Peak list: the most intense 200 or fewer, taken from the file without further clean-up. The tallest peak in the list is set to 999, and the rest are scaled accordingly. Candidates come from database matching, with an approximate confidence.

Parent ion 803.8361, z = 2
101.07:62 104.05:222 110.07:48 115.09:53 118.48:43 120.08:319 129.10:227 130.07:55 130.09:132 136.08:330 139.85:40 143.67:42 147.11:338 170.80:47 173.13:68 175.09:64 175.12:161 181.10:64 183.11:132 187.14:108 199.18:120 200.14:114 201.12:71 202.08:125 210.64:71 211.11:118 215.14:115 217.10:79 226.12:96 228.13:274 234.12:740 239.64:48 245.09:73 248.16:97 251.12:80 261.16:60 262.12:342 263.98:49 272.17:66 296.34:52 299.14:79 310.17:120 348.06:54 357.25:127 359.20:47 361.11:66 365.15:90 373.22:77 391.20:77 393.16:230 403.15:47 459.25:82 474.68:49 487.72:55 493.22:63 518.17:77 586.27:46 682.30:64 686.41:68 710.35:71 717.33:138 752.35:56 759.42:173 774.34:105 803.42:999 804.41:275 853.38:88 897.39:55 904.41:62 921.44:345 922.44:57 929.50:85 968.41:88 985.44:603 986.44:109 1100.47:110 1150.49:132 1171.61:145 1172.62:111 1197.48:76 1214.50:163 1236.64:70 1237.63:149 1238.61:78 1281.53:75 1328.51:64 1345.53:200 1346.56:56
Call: NFMNDPNGPM(ox)YYK - near certain, 99%
Elemental formula: C71H99N17O22S2
Calculated monoisotopic mass: 1605.6592 Da
Precursor error: -1.0 ppm
Matched intensity: 45%
Taxon: Marchantia polymorpha
Precursor neutral mass: 1605.658 Da
Ion assignments:
104.05 M immonium
120.08 F immonium
129.10 y1-H2O
130.09 y1-NH3
136.08 Y immonium
147.11 y1
234.12 a2
245.09 b2-NH3
262.12 b2
310.17 y2
393.16 b3
493.22 y8²⁺
710.35 y6-CH4SO
717.33 y5
774.34 y6
921.44 y8-CH4SO
922.44 y8-CH4SO isotope
968.41 y8-NH3
985.44 y8
986.44 y8 isotope
1100.47 y9
1197.48 y10-NH3
1214.50 y10
1328.51 y11-NH3
1345.53 y11

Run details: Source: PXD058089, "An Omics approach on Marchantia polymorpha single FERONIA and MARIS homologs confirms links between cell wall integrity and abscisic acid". This sample is of Marchantia polymorpha origin. Digestion: trypsin. Setup: Q Exactive Plus, HCD.